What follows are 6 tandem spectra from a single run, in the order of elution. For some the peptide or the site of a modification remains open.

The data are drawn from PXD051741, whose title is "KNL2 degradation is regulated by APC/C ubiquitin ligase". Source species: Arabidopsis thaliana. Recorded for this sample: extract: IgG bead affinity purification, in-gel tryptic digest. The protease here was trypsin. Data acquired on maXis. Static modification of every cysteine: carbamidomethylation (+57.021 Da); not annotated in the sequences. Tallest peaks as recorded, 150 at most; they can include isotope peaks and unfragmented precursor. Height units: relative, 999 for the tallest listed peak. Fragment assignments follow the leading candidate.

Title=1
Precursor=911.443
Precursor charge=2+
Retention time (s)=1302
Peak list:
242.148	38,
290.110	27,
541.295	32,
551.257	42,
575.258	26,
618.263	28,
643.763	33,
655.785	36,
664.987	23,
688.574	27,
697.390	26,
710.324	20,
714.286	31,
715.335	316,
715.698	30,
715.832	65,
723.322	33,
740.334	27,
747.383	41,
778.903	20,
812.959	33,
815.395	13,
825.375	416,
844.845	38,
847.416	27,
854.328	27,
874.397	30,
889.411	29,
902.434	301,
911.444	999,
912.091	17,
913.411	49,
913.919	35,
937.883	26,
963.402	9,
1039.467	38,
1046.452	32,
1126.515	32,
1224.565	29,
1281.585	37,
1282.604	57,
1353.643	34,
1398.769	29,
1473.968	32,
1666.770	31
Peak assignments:
1224.565 y11
1281.585 y12
847.416 y16^2+
242.148 b2
541.295 b5
697.390 b7
902.434 parent-H2O^2+
911.444 parent^2+
Peptide: QLVEAGVSSSSETEKDR 90%

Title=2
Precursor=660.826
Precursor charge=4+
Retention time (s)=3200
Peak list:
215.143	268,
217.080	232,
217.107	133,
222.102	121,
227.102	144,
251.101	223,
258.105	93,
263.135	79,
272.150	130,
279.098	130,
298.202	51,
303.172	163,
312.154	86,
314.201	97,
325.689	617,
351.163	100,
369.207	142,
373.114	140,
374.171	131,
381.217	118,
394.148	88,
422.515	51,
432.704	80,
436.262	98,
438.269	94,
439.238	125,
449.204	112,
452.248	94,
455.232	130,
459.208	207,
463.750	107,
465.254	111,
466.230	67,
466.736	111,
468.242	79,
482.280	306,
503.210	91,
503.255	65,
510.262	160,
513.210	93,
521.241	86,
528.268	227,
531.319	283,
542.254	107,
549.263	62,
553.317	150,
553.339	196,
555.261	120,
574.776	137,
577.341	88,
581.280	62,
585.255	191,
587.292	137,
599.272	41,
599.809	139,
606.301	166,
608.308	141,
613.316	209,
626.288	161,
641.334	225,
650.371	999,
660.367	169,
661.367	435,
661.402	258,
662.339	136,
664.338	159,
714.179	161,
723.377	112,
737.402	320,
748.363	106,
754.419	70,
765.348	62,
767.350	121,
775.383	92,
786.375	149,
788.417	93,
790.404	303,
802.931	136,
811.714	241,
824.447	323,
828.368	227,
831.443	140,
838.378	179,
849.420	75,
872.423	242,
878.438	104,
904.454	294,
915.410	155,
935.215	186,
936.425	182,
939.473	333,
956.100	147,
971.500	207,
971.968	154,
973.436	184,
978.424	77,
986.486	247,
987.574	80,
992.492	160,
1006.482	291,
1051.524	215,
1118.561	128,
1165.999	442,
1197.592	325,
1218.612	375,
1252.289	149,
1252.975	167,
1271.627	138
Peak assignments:
482.280 y4
553.317 y5
650.371 y6
325.689 y6^2+
737.402 y7
369.207 y7^2+
971.500 y9
1197.592 y11
904.454 y16^2+
217.080 b2
459.208 b4
599.272 b10^2+
465.254 y4-NH3
312.154 b3-H2O
915.410 b8-NH3
374.171 int FPE
Peptide: SELENM(ox)LVQHVFPEFSSPAGHLR 90%

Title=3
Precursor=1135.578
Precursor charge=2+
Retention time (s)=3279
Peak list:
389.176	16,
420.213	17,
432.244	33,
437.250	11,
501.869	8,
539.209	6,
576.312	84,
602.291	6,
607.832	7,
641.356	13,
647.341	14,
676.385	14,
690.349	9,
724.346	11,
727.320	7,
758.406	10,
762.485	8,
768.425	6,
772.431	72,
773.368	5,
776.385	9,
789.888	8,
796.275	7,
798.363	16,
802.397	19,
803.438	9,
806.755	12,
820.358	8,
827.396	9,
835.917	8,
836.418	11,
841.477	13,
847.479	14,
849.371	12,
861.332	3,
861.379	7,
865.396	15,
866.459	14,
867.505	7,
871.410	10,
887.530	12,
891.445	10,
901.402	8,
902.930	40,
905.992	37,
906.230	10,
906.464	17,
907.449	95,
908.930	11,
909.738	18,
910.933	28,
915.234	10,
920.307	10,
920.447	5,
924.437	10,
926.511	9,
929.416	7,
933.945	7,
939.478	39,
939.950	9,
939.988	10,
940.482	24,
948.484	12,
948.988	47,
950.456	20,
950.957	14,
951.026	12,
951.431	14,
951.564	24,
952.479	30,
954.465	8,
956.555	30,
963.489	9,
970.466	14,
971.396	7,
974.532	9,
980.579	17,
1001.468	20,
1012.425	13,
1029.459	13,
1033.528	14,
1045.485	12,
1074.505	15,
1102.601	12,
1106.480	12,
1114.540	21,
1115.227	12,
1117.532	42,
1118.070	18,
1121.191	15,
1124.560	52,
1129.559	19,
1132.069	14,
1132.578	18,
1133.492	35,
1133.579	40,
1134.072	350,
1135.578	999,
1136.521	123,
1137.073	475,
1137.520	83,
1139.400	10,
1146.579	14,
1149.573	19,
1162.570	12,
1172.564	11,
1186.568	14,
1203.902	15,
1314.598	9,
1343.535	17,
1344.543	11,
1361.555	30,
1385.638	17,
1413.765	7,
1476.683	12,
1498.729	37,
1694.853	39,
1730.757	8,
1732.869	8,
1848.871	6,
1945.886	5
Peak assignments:
576.312 y5
772.431 y7
956.555 y9
1314.598 b12
1385.638 b13
1498.729 b14
1694.853 b16
1135.578 parent^2+
Peptide: VPEVQEESSDTIALPVPGQFK 60%

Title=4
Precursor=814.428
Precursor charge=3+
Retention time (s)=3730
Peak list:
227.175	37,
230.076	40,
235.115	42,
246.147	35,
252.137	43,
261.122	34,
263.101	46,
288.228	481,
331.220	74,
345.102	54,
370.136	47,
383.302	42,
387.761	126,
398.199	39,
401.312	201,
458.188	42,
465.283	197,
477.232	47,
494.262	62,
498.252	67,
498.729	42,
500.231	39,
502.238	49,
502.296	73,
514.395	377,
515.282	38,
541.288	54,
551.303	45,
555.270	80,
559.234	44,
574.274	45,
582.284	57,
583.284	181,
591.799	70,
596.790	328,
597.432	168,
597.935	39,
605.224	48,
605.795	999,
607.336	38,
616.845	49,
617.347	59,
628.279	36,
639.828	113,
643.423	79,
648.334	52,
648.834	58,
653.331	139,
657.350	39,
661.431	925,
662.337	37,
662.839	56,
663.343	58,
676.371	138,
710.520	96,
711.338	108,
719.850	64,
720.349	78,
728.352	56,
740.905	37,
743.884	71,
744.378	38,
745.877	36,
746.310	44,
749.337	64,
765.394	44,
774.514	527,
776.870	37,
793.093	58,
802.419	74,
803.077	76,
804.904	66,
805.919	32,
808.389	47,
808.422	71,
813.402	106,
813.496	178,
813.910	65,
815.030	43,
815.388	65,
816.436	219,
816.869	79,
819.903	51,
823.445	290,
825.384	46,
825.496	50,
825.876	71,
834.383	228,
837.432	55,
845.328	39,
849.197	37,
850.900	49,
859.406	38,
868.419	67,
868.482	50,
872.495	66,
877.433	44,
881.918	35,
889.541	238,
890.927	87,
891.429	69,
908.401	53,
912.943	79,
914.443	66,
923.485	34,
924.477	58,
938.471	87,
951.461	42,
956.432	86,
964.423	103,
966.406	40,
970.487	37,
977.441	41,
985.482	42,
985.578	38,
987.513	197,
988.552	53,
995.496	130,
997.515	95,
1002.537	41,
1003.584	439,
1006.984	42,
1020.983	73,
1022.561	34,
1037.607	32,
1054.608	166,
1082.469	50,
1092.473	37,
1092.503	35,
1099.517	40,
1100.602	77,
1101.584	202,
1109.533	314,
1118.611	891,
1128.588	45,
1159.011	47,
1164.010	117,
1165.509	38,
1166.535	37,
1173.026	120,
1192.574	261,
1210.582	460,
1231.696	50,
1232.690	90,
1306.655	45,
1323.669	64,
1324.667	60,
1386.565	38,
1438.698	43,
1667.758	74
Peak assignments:
661.431 y6
331.220 y6^2+
774.514 y7
387.761 y7^2+
970.487 y17^2+
502.296 b5
1667.758 b15
834.383 b15^2+
890.927 b16^2+
643.423 y6-H2O
819.903 y14-NH3^2+
825.384 b15-H2O^2+
825.876 b15-NH3^2+
881.918 b16-H2O^2+
808.422 parent-H2O^3+
891.429 b16^2+ isotope
Peptide: TTIVSIGNCEERGYSIVTVKSK 60%

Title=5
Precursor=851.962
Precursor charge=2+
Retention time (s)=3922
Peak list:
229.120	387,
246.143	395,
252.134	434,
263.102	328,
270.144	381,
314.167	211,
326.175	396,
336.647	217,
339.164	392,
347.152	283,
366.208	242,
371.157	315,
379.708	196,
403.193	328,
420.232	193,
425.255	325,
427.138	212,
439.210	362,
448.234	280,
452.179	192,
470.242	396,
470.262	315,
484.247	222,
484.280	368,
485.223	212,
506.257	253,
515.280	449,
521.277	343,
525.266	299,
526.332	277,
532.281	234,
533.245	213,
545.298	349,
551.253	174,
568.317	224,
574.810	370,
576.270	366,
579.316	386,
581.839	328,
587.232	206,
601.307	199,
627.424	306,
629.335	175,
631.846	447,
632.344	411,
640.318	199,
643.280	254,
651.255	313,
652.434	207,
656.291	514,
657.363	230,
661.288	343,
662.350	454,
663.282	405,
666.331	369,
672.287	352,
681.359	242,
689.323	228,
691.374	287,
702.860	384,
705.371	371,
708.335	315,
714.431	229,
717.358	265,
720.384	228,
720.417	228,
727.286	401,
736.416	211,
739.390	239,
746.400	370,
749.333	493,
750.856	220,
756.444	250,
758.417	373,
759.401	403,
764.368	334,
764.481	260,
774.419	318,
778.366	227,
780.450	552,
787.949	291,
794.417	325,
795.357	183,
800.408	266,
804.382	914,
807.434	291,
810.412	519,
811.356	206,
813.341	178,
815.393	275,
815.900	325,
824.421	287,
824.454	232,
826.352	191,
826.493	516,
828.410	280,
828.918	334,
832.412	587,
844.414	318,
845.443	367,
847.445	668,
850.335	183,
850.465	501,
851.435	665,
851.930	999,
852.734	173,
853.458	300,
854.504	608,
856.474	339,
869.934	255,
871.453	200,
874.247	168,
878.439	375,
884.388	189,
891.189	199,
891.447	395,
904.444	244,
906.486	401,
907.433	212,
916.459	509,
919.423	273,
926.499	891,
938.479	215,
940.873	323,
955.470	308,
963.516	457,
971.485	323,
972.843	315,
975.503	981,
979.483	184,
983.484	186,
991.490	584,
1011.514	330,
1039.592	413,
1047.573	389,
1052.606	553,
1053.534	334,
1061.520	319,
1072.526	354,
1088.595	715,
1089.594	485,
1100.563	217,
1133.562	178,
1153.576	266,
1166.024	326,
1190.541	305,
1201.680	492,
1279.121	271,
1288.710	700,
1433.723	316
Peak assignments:
746.400 y6
847.445 y7
975.503 y8
1088.595 y9
1201.680 y10
1288.710 y11
856.474 b8
484.247 b5-H2O
1089.594 y9 isotope
Peptide: ETAISLLQTELETVR 90%

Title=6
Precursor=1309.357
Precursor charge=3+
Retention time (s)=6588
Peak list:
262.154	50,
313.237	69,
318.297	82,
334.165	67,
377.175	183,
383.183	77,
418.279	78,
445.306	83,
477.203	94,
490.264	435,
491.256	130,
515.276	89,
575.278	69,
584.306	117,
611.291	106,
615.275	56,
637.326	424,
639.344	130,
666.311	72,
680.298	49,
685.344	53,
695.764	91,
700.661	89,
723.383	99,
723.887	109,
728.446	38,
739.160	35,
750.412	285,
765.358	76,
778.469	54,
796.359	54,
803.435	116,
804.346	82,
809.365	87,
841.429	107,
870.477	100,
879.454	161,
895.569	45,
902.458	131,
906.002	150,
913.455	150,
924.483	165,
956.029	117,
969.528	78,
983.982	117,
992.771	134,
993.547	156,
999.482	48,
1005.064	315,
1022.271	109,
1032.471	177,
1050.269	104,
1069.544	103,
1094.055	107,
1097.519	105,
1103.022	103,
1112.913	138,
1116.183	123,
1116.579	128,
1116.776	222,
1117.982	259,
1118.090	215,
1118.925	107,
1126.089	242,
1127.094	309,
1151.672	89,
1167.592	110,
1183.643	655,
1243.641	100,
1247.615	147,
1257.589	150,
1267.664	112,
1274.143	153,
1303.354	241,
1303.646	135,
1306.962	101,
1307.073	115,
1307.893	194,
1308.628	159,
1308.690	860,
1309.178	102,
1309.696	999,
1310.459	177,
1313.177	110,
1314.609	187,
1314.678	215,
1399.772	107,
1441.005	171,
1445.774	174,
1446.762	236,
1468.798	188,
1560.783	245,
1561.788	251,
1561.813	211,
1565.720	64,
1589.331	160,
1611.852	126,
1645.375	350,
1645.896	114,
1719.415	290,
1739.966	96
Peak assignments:
262.154 y2
377.175 y3
490.264 y4
637.326 y5
750.412 y6
879.454 y7
1445.774 y12
723.383 y12^2+
1560.783 y13
1094.055 y19^2+
1468.798 b15
1739.966 b18
1313.177 y24-NH3^2+
1303.354 parent-H2O^3+
723.887 y12^2+ isotope
1561.788 y13 isotope
Peptide: LLDPGLGLGAYVDALTAVAVVDELDPEQVLELFLDSR 90%